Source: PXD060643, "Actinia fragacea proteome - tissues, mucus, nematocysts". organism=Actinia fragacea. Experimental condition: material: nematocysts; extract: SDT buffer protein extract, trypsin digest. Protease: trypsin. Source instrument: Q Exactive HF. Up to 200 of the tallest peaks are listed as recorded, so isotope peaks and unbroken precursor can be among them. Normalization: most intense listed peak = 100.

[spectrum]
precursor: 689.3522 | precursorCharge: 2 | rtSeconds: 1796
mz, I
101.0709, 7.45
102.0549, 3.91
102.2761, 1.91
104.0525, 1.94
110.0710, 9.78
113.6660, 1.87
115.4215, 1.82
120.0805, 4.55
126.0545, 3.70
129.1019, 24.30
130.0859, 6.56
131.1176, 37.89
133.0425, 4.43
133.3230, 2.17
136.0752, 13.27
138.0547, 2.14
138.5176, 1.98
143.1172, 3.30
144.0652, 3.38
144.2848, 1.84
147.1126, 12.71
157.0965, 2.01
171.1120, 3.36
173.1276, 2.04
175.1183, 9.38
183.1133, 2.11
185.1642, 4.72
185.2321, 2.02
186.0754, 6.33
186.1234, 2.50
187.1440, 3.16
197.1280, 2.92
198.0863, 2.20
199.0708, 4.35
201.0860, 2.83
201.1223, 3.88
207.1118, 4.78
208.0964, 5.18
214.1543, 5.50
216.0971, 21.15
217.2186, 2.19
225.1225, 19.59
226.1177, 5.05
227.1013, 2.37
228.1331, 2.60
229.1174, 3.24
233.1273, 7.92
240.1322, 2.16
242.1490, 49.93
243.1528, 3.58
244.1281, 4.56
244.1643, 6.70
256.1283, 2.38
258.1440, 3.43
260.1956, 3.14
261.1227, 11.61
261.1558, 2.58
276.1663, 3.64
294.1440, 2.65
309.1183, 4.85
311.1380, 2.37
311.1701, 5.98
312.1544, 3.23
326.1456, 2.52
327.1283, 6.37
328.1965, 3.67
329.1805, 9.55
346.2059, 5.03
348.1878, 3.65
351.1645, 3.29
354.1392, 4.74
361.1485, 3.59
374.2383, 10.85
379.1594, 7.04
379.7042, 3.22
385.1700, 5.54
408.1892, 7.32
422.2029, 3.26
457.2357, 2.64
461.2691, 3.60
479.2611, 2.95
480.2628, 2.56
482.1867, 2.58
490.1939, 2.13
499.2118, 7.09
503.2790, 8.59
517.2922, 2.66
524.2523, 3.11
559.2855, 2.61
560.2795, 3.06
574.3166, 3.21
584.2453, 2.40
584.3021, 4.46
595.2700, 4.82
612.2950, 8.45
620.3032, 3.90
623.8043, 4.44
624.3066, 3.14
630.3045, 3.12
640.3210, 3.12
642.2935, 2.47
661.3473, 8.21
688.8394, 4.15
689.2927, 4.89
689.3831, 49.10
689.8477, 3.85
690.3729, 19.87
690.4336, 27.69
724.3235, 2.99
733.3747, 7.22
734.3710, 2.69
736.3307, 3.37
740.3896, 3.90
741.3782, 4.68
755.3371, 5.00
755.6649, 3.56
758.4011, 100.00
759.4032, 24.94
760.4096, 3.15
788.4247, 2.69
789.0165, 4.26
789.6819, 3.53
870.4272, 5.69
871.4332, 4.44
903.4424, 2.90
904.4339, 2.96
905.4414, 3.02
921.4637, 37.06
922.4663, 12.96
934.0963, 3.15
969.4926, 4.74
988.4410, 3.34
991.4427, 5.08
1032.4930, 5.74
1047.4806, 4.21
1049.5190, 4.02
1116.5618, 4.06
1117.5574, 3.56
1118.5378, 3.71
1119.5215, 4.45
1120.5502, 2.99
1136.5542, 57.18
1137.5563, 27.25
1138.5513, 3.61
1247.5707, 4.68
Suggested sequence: LQSQYPSAENLK - 99%
Modifications: none | Calculated monoisotopic mass: 1376.6936 Da | Precursor mass error: -2.7 ppm | Intensity explained: 56% | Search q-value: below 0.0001 | Protein match: Dedicator of cytokinesis protein 1-like (LOC116287091, A0A6P8H1P1) | Protein positions: 1358-1369 | Precursor neutral mass: 1376.690 Da | Order taken from the database: L1-Q2
Fragment ions: imm. Q at 101.0709 | imm. E at 102.0549 | y1-H2O at 129.1019 | y1-NH3 at 130.0859 | imm. Y at 136.0752 | y1 at 147.1126 | int. QS-H2O at 198.0863 | int. AE at 201.0860 | a2 at 214.1543 | int. QS at 216.0971 | b2-NH3 at 225.1225 | int. NL at 228.1331 | int. YP-CO at 233.1273 | b2 at 242.1490 | b2 13C at 243.1528 | int. PSA at 256.1283 | y2 at 260.1956 | int. YP at 261.1227 | b3-H2O at 311.1701 | b3-NH3 at 312.1544 | b3 at 329.1805 | int. SQY-H2O at 361.1485 | y3 at 374.2383 | int. SQY at 379.1594 | y7++ at 379.7042 | int. PSAE at 385.1700 | b4 at 457.2357 | int. PSAEN at 499.2118 | y4 at 503.2790 | y5 at 574.3166 | int. PSAENL at 612.2950 | b5 at 620.3032 | y11-H2O++ at 623.8043 | y11-H2O++ 13C at 624.3066 | y6 at 661.3473 | y7-H2O at 740.3896 | y7-NH3 at 741.3782 | y7 at 758.4011 | y7 13C at 759.4032 | y7 13C2 at 760.4096 | y8-NH3 at 904.4339 | y8-NH3 13C at 905.4414 | y8 at 921.4637 | y8 13C at 922.4663 | y9-NH3 at 1032.4930 | y9 at 1049.5190 | y10-H2O at 1118.5378 | y10-NH3 at 1119.5215 | y10 at 1136.5542 | y10 13C at 1137.5563 | y10 13C2 at 1138.5513